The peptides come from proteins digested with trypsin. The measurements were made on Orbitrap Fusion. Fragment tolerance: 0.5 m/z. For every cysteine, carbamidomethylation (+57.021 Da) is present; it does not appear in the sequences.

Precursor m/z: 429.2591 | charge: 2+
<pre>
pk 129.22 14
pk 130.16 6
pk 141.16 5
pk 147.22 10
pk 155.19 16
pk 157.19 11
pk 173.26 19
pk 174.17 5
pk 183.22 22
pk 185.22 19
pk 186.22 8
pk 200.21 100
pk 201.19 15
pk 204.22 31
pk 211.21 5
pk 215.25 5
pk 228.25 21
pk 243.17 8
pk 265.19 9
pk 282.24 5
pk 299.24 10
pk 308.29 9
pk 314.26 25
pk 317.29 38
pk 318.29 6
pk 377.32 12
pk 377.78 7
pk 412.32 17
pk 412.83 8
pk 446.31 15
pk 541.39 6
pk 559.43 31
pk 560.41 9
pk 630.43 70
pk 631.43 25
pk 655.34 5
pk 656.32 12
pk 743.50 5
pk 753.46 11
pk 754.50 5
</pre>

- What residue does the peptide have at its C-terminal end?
  Lysine, symbol K.

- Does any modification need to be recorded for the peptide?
  The answer is no.

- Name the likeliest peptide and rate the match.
  NLALEIGK (confidence 0.99)

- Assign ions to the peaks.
  - 129.22: y1-18
- 147.22: y1
- 200.21: a2
- 204.22: y2
- 211.21: b2-17
- 228.25: b2
- 282.24: b3-17
- 299.24: b3
- 317.29: y3
- 412.32: b4
- 446.31: y4
- 559.43: y5
- 560.41: y5 13C
- 630.43: y6
- 631.43: y6 13C
- 743.50: y7

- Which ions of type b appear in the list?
  b2, b3 and b4.